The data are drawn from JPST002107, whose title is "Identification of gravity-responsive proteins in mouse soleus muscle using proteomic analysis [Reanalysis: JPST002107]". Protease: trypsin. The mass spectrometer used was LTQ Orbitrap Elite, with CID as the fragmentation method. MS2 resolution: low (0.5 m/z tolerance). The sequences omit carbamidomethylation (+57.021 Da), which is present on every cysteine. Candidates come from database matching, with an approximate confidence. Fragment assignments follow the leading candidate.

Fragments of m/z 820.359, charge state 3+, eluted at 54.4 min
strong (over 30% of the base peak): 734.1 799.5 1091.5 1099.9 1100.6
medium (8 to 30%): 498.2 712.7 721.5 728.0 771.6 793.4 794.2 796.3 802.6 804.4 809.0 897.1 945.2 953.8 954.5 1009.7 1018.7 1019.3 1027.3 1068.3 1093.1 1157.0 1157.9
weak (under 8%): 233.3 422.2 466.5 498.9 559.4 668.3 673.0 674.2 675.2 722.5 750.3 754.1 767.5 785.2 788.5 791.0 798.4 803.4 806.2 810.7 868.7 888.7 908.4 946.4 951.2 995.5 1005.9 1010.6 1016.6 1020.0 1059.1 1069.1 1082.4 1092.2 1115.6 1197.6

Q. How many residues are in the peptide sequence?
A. It contains 20 residues.

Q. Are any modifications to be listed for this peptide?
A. Yes. Present: oxidation on M15.

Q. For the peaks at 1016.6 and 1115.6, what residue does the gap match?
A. The interval measures 99.0 and matches valine (V), residue mass 99.1.

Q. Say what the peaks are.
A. y(3) (422.2) | y(4) (559.4) | y(7) (908.4) | y(8) (995.5) | y(8)++ (498.2) | y(10) (1197.6) | y(11)++ (673.0) | y(15)++ (897.1) | y(16)++ (953.8) | y(17)++ (1018.7) | y(18)++ (1099.9) | y(18)+++ (734.1) | b(6) (804.4) | b(8) (1016.6) | b(9) (1115.6) | b(16)++ (951.2) | b(17)++ (1019.3) | b(18)++ (1093.1) | y(16)-H2O++ (945.2) | y(17)-H2O++ (1009.7) | a(2) (233.3)

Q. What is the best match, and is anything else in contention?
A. FIYENHPDVFSDSSM[Oxidation]DHFQK [99%]

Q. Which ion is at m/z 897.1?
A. The peak at m/z 897.1 comes from y(15)++, that is, the last 15 residues (HPDVFSDSSMDHFQK), charge 2+.

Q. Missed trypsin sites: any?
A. None were missed.